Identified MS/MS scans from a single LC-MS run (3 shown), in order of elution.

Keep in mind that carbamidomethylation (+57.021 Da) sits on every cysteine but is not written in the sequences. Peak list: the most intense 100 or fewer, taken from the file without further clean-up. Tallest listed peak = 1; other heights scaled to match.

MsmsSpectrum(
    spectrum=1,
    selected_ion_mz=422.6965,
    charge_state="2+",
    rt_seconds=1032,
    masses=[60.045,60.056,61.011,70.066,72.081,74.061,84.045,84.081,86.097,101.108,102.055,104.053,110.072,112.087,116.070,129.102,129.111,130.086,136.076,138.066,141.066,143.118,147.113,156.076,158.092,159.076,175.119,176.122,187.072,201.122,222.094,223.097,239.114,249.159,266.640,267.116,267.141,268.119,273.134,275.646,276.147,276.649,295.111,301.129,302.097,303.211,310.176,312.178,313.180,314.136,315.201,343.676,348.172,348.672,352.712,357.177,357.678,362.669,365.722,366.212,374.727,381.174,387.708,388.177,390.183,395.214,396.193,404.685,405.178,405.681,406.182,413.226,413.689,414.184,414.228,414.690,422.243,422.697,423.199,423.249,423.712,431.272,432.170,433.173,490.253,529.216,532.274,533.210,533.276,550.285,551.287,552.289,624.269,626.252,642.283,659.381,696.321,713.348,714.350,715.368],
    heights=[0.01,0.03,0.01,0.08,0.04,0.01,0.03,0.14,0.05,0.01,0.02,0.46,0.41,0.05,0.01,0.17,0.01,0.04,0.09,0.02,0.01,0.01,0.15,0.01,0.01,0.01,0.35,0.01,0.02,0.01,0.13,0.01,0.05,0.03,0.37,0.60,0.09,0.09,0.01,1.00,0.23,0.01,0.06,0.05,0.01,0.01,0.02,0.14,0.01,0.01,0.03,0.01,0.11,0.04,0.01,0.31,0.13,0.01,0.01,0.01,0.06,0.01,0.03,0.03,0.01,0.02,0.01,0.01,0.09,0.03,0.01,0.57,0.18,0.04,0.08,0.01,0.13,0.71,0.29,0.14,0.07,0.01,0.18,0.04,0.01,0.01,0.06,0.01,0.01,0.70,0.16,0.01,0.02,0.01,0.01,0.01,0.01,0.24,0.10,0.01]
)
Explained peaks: 175.119 y1 +R; 312.178 y2 +H; 413.226 y3 +T; 550.285 y4 +H; 275.646 y4^2; 713.348 y5 +Y; 357.177 y5^2; 295.111 b2 +MY; 432.170 b3 +H; 267.116 b4^2 +T; 158.092 y1-NH3; 395.214 y3-H2O; 532.274 y4-H2O; 266.640 y4-H2O^2; 696.321 y5-NH3; 348.172 y5-H2O^2; 413.689 p-H2O^2; 414.184 p-NH3^2; 422.697 p^2; 239.114 internal-HT; 273.134 internal-YH-CO; 301.129 internal-YH; 74.061 immonium T; 104.053 immonium M; 110.072 immonium H; 112.087 immonium R-NH3; 136.076 immonium Y; 176.122 y1 iso1; 267.141 y4-H2O^2 iso1; 276.147 y4^2 iso1; 276.649 y4^2 iso2; 313.180 y2 iso1; 348.672 y5-H2O^2 iso1; 357.678 y5^2 iso1; 414.228 y3 iso1; 414.690 p-NH3^2 iso1; 423.199 p^2 iso1; 433.173 b3 iso1; 533.276 y4-H2O iso1; 551.287 y4 iso1; 552.289 y4 iso2; 714.350 y5 iso1
Matches:
  MYHTHR - 90%
Formula: C36H53N13O9S
Error: -3.0 ppm
Bonds covered: 5 of 5

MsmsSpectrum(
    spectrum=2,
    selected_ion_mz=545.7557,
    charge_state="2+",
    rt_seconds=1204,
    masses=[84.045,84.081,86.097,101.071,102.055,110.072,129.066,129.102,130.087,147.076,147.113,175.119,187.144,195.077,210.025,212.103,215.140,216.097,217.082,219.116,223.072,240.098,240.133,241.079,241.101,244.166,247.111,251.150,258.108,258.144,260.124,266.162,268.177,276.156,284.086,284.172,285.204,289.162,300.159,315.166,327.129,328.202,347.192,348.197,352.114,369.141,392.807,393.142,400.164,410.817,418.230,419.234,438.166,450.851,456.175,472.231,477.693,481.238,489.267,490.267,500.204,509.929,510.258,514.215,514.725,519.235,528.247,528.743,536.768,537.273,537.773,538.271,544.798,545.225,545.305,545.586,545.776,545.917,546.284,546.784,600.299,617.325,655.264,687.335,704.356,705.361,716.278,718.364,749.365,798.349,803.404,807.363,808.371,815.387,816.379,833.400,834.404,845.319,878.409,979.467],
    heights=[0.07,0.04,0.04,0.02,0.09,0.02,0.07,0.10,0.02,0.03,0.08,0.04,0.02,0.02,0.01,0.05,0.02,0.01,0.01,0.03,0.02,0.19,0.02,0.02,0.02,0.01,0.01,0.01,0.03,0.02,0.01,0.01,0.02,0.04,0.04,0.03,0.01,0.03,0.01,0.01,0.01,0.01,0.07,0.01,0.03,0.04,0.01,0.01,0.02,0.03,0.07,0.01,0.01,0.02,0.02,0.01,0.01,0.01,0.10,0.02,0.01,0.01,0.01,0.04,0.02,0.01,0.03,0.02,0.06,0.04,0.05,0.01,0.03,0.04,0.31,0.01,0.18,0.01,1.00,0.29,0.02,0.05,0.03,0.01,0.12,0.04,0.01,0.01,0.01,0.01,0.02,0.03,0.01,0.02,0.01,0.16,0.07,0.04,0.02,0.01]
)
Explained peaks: 147.113 y1 +K; 276.156 y2 +E; 347.192 y3 +A; 418.230 y4 +A; 489.267 y5 +A; 617.325 y6 +Q; 704.356 y7 +S; 833.400 y8 +E; 481.238 y9^2 +Q; 258.108 b2 +EQ; 129.102 y1-H2O; 130.087 y1-NH3; 258.144 y2-H2O; 600.299 y6-NH3; 300.159 y6-H2O^2; 687.335 y7-NH3; 815.387 y8-H2O; 816.379 y8-NH3; 240.098 b2-H2O; 241.079 b2-NH3; 369.141 b3-H2O; 456.175 b4-H2O; 655.264 b6-H2O; 102.055 a1; 216.097 internal-SQ; 217.082 internal-ES; 84.045 immonium E-H2O; 84.081 immonium K-NH3; 101.071 immonium Q; 241.101 b2-H2O iso1; 348.197 y3 iso1; 419.234 y4 iso1; 490.267 y5 iso1; 705.361 y7 iso1; 834.404 y8 iso1
Matches:
  EQESQAAAEK - 99%
Formula: C43H71N13O20
Error: +2.8 ppm
Bonds covered: 9 of 9

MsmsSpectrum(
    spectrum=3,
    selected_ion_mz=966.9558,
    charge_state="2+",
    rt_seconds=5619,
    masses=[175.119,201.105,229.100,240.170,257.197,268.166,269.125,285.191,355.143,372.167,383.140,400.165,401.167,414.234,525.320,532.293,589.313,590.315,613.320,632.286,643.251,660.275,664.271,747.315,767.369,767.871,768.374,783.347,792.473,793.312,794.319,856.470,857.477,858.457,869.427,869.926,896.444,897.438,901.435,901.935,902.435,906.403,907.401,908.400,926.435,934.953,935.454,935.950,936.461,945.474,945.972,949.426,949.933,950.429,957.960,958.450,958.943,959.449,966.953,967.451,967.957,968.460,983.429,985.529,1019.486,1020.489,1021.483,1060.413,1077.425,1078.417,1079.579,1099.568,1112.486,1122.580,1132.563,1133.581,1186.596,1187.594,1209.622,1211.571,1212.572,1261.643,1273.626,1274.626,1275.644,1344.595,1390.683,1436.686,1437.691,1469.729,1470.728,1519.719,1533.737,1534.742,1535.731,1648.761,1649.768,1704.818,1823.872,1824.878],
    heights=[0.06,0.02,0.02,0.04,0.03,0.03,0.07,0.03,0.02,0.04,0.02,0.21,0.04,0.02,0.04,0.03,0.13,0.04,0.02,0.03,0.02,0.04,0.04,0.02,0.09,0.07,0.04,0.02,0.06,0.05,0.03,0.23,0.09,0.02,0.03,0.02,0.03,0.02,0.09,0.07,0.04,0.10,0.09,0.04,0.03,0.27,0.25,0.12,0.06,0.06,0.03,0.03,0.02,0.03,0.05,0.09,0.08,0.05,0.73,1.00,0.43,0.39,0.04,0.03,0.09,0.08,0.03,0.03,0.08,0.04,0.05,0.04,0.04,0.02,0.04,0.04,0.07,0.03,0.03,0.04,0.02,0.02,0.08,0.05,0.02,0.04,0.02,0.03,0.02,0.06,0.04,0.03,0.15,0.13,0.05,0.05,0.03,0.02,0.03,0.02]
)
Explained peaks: 175.119 y1 +R; 532.293 y4 +PLM[+15.9949]; 589.313 y5 +G; 856.470 y8 +PGI; 985.529 y9 +E; 1099.568 y10 +N; 1186.596 y11 +S; 1273.626 y12 +S; 1436.686 y13 +Y; 1533.737 y14 +P; 767.369 y14^2; 1704.818 y16 +GN; 901.435 y17^2 +P; 229.100 b2 +MP; 400.165 b4 +GN; 660.275 b6 +PY; 747.315 b7 +S; 1077.425 b10 +SNE; 1344.595 b13 +PGI; 792.473 y8-CH4SO; 1209.622 y12-CH4SO; 869.427 y17-CH4SO^2; 383.140 b4-NH3; 643.251 b6-NH3; 1060.413 b10-NH3; 201.105 a2; 632.286 a6; 934.953 p-CH4SO^2; 957.960 p-H2O^2; 958.450 p-NH3^2; 966.953 p^2; 268.166 internal-PGI; 269.125 internal-PGN; 401.167 b4 iso1; 590.315 y5 iso1; 767.871 y14^2 iso1; 768.374 y14^2 iso2; 857.477 y8 iso1; 869.926 y17-CH4SO^2 iso1; 901.935 y17^2 iso1; 902.435 y17^2 iso2; 935.454 p-CH4SO^2 iso1; 935.950 p-CH4SO^2 iso2; 967.451 p^2 iso1; 967.957 p^2 iso2; 968.460 p^2 iso3; 1187.594 y11 iso1; 1274.626 y12 iso1; 1437.691 y13 iso1; 1534.742 y14 iso1
Matches:
  MPGNPYSSNEPGIGPLM[+15.9949]R - 99%
Formula: C82H129N23O27S2
Error: +5.2 ppm
Bonds covered: 12 of 17

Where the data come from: organism=Homo sapiens. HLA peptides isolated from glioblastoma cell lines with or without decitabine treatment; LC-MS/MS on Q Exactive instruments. Conditions of this sample: material: glioblastoma cell line cells. Fragmentation type: HCD.